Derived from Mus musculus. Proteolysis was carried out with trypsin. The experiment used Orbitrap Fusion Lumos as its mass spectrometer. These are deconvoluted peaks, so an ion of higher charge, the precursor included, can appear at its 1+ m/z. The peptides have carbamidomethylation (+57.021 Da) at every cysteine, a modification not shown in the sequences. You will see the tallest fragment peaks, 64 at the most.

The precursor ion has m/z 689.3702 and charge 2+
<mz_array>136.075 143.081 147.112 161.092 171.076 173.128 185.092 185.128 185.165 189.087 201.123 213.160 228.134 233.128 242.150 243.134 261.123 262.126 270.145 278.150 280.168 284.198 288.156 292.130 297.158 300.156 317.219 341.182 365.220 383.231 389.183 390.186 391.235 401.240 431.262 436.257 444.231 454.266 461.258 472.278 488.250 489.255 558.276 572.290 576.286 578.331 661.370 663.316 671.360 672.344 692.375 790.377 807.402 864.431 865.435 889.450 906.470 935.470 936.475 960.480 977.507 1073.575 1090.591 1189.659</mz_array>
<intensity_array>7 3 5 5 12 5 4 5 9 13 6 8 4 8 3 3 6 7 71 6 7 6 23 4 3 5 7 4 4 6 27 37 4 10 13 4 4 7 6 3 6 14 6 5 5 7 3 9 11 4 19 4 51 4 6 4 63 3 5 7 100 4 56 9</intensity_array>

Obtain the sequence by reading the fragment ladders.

Precursor: m/z 689.3702; charge: 2+; neutral mass: 1376.726 Da.

From the C-terminus, the y series, with water plus one proton (19.018) as its origin:
y1 147.112: +128.094 = K
y3 317.219: +170.107 = a gap, perhaps A + V, or G + L/I
y4 431.262: +114.043 = N
y5 578.331: +147.069 = F
y6 692.375: +114.044 = N
y7 807.402: +115.027 = D
y8 906.470: +99.068 = V
y9 977.507: +71.037 = A
y10 1090.591: +113.084 = L/I
y11 1189.659: +99.068 = V
The last y ion falls 188.07 short of MH+, which corresponds to a gap, perhaps G + M, or S + T

b ladder, starting at 1.007 for a proton, read from the N-terminus:
b2 189.087: +188.080 = a gap, perhaps G + M, or S + T
b3 288.156: +99.069 = V
b4 401.240: +113.084 = L/I
b5 472.278: +71.038 = A

Partial sequence: [188.080]VLAVDNFN[170.107]K. Any L could be I.

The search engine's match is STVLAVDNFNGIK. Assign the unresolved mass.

ST accounts for the 188.080 gap (calc. 188.080).
GI accounts for the 170.107 gap (calc. 170.106).
Its calculated mass is 1376.730 Da, and the precursor gives 1376.726.

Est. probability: 0.99
Matched peaks:
977.507	y9+
270.145	b3-H2O+
906.470	y8+
1090.591	y10+
807.402	y7+
288.156	b3+
692.375	y6+
489.255	y9++
189.087	b2+
431.262	y4+
171.076	b2-H2O+
401.240	b4+
185.165	int. VL-CO
1189.659	y11+
213.160	int. VL
960.480	y9-NH3+
454.266	b5-H2O+
578.331	y5+
317.219	y3+
383.231	b4-H2O+
284.198	int. VLA
201.123	int. TV
147.112	y1+
173.128	int. TV-CO
185.128	int. LA
161.092	a2+
790.377	y7-NH3+
889.450	y8-NH3+
472.278	b5+